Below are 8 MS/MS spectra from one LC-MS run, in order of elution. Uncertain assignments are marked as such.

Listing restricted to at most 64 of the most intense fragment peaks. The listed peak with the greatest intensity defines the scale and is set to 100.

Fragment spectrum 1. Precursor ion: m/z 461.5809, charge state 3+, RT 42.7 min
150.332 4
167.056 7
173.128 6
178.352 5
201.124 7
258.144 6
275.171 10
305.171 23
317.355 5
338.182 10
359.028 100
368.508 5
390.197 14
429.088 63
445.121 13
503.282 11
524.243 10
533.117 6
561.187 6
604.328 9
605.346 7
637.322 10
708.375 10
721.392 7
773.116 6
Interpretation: SIHE[+57.0215]LAATLDQK (prob. 0.45) / SIH[+57.0215]ELAATLDQK (prob. 0.25)
Fragment annotation (first sequence):
- 173.13: a2
- 201.12: b2
- 258.14: y2-NH3
- 275.17: y2
- 338.18: b3
- 390.20: y3
- 503.28: y4
- 524.24: b4
- 604.33: y5

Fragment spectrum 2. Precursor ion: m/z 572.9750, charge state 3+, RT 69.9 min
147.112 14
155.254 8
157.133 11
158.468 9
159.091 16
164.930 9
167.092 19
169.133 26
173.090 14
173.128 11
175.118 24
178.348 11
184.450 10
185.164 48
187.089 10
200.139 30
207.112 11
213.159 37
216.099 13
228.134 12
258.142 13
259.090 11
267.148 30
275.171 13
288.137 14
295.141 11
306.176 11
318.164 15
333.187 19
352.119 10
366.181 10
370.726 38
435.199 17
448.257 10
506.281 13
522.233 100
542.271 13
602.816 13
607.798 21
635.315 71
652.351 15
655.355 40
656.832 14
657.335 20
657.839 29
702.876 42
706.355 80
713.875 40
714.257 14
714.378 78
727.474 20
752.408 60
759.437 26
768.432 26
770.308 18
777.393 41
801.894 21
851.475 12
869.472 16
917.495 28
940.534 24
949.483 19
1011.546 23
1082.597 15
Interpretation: YAIH[+57.0215]LITAAALSC[+57.0215]QK (prob. 0.55) / [+57.0215]-YAIHLITAAALSC[+57.0215]QK (prob. 0.15)
Fragment annotation (first sequence):
- 147.11: y1
- 207.11: a2
- 258.14: y2-NH3
- 275.17: y2
- 318.16: y5++
- 435.20: y3
- 506.28: b9++
- 522.23: y4
- 542.27: b4
- 635.32: y5
- 655.36: b5
- 706.36: y6
- 768.43: b6
- 777.39: y7
- 851.48: b7-H2O
- 869.47: b7
- 940.53: b8
- 949.48: y9
- 1011.55: b9
- 1082.60: b10

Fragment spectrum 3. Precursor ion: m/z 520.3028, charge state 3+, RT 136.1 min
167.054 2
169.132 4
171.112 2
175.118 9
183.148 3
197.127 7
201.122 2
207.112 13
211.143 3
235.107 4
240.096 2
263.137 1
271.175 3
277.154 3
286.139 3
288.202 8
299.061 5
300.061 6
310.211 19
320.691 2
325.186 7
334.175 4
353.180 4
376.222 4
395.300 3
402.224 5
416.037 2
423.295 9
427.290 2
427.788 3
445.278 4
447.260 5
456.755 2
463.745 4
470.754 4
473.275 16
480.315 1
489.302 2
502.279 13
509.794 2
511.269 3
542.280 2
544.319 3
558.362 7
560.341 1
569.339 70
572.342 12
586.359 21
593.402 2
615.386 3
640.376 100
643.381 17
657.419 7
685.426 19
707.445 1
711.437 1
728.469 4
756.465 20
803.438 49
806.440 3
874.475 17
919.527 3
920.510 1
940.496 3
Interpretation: LPVLYVAYAE[-18.0106]GLIR (prob. 0.85)
Formula: C76H119N17O18
Fragment annotation:
- 169.13: internal PV-CO
- 171.11: internal VA
- 175.12: y1
- 183.15: a2
- 197.13: internal PV
- 207.11: internal AY-CO
- 211.14: b2
- 235.11: internal AY
- 240.10: internal AE[-18.0106]G
- 263.14: internal YV
- 271.18: y2-NH3
- 277.15: internal LY
- 288.20: y2
- 310.21: b3
- 320.69: y6++
- 334.18: internal YVA
- 353.18: internal AE[-18.0106]GL
- 376.22: internal VLY
- 395.30: a4
- 402.22: y7++
- 423.30: b4
- 447.26: internal LYVA
- 473.28: internal PVLY
- 558.36: a5
- 569.34: y5
- 572.34: internal PVLYV
- 586.36: b5
- 640.38: y6
- 643.38: internal PVLYVA
- 685.43: b6
- 728.47: a7
- 756.47: b7
- 803.44: y7
- 874.48: y8
- 919.53: b8

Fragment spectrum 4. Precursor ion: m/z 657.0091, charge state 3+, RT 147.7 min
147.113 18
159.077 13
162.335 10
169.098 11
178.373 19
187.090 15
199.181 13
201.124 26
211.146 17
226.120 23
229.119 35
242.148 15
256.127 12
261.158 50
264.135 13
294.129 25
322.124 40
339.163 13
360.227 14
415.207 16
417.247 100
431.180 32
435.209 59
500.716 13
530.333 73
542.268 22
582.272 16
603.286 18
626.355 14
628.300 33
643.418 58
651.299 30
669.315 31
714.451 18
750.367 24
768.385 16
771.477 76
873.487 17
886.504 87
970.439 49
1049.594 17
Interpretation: [+43.0058]-MFLFSVSDLDGALLGVNK (prob. 0.85)
Formula: C89H141N21O27S
Fragment annotation:
- 147.11: y1
- 201.12: internal DL-CO
- 229.12: internal DL
- 261.16: y2
- 294.13: a2
- 322.12: b2
- 360.23: y3
- 417.25: y4
- 431.18: internal SDLD
- 435.21: b3
- 530.33: y5
- 582.27: b4
- 643.42: y6
- 651.30: b5-H2O
- 669.32: b5
- 714.45: y7
- 750.37: b6-H2O
- 768.39: b6
- 771.48: y8
- 886.50: y9
- 970.44: b8

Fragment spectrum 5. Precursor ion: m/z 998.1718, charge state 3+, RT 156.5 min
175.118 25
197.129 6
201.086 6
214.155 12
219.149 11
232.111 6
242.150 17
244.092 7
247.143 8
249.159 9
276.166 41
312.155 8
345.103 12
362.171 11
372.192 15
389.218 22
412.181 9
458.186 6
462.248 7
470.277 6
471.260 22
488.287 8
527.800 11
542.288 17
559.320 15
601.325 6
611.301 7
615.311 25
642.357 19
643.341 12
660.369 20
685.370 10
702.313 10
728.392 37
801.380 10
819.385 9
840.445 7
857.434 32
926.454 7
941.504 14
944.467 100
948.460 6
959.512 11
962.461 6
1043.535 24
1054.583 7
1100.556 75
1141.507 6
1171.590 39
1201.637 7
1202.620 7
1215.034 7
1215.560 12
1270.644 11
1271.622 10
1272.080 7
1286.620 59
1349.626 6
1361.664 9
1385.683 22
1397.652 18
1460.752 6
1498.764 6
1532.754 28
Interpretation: QLFVATPTTIEC[+57.0215]VFVDAGVSEID[-18.0106]IETR (prob. 0.55) / QLFVATPTTIEC[+57.0215]VFVDAGVSEIDIE[-18.0106]TR (prob. 0.30)
Fragment annotation (first sequence):
- 175.12: y1
- 214.16: a2
- 219.15: internal FV-CO
- 242.15: b2
- 244.09: internal DAG
- 247.14: internal FV
- 276.17: y2
- 362.17: internal FVD
- 372.19: b3-NH3
- 389.22: b3
- 470.28: b4-H2O
- 471.26: b4-NH3
- 488.29: b4
- 559.32: b5
- 615.31: y5
- 642.36: b6-H2O
- 643.34: b6-NH3
- 660.37: b6
- 702.31: internal PTTIEC[+57.0215]
- 728.39: y6
- 857.43: y7
- 926.45: y8-H2O
- 941.50: b9-H2O
- 944.47: y8
- 959.51: b9
- 1043.54: y9
- 1054.58: b10-H2O
- 1100.56: y10
- 1171.59: y11
- 1201.64: b11
- 1286.62: y12
- 1361.66: b12
- 1385.68: y13
- 1460.75: b13
- 1532.75: y14

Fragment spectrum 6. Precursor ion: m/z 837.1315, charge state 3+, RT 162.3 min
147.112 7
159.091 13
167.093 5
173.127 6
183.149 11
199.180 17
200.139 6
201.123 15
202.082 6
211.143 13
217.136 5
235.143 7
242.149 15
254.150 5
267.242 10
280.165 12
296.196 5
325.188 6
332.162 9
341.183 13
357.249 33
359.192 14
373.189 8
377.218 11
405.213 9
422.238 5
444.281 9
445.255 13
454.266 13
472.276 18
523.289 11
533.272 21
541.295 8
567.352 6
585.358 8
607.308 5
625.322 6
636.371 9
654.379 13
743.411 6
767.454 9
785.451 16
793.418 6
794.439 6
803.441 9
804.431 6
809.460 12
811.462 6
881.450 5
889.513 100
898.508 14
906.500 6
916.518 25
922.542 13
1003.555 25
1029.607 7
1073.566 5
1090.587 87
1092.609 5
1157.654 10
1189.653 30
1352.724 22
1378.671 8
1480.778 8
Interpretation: ISGTLLSLMIQYVSNPD[-18.0106]LPQPLK (prob. 0.85)
Formula: C115H189N27O33S
Fragment annotation:
- 147.11: y1
- 173.13: a2
- 183.15: internal LP-CO
- 201.12: b2
- 202.08: internal SN
- 211.14: internal LP
- 242.15: internal IQ
- 332.16: internal SLM
- 341.18: b4-H2O
- 357.25: y3
- 359.19: b4
- 373.19: internal MIQ
- 405.21: internal IQY
- 444.28: a5
- 445.26: y8++
- 454.27: b5-H2O
- 472.28: b5
- 533.27: internal PD[-18.0106]LPQ
- 567.35: b6-H2O
- 585.36: b6
- 654.38: b7-H2O
- 889.51: y8
- 898.51: b9-H2O
- 916.52: b9
- 1003.56: y9
- 1029.61: b10
- 1073.57: y10-NH3
- 1090.59: y10
- 1157.65: b11
- 1189.65: y11
- 1352.72: y12
- 1480.78: y13

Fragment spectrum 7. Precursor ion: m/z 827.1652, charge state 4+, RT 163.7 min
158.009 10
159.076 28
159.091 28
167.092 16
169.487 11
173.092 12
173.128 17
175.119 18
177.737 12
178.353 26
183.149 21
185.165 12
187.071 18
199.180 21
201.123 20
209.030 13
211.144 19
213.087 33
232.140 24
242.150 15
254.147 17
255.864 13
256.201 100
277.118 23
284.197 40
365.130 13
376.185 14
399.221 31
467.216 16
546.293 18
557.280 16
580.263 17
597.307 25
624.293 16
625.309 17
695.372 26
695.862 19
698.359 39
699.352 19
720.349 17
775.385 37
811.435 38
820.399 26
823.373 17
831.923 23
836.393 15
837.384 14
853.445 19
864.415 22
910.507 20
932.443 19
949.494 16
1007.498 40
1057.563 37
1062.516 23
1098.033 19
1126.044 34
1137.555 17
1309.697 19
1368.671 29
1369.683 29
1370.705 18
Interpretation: GEDLFVEHTLSLTEALC[+57.0215]GFQFVLTHLDGR picked at isotope +1 (prob. 0.90)
Formula: C148H226N38O46S
Fragment annotation:
- 159.08: a2
- 175.12: y1
- 187.07: b2
- 232.14: y2
- 365.13: internal C[+57.0215]GF
- 376.19: internal DLF
- 597.31: y5
- 695.37: y12++
- 698.36: y6
- 775.39: y13++
- 811.44: y7
- 831.92: y14++
- 910.51: y8
- 1057.56: y9

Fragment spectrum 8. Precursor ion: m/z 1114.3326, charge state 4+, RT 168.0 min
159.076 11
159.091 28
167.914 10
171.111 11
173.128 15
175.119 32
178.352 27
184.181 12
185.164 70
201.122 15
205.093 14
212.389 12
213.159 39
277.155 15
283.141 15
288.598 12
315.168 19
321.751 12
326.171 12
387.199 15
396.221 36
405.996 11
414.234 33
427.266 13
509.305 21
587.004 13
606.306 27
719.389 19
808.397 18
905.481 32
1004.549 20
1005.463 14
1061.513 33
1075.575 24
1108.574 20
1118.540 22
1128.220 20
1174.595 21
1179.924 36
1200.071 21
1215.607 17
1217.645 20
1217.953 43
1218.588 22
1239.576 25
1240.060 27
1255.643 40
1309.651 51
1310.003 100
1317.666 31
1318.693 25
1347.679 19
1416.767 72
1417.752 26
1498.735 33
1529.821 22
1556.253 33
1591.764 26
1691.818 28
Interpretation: LVNSIYILGVTVADHDNSIN[+0.9840]VFEC[+57.0215]IHIVNQAVSVIVTAC[+57.0215]R (prob. 0.45) / LVNSIYILGVTVADHDNSINVFEC[+57.0215]IHIVN[+0.9840]QAVSVIVTAC[+57.0215]R (prob. 0.10) / LVNSIYILGVTVADHDN[+0.9840]SINVFEC[+57.0215]IHIVNQAVSVIVTAC[+57.0215]R (prob. 0.10) / LVNSIYILGVTVADHDNSINVFEC[+57.0215]IHIVNQAVSVIVTAC[+57.0215]R picked at isotope +1 (prob. 0.10)
Fragment annotation (first sequence):
- 171.11: internal LG
- 173.13: internal SI-CO
- 175.12: y1
- 185.16: a2
- 201.12: internal SI
- 213.16: b2
- 277.16: internal IY
- 315.17: internal NSI
- 396.22: b4-H2O
- 414.23: b4
- 509.31: b5-H2O
- 606.31: y5
- 719.39: y6
- 905.48: y8
- 1004.55: y9
- 1061.51: y28+++
- 1075.58: y10
- 1108.57: y19++
- 1128.22: y30+++
- 1215.61: y21++
- 1217.95: y33+++
- 1255.64: y34+++
- 1310.00: y35+++
- 1347.68: y36+++
- 1416.77: y13
- 1498.74: y26++
- 1529.82: y14
- 1556.25: y27++
- 1591.76: y28++
- 1691.82: y30++

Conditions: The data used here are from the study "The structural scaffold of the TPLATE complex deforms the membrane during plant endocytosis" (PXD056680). Organism: Arabidopsis thaliana. Protein digestion was performed with trypsin.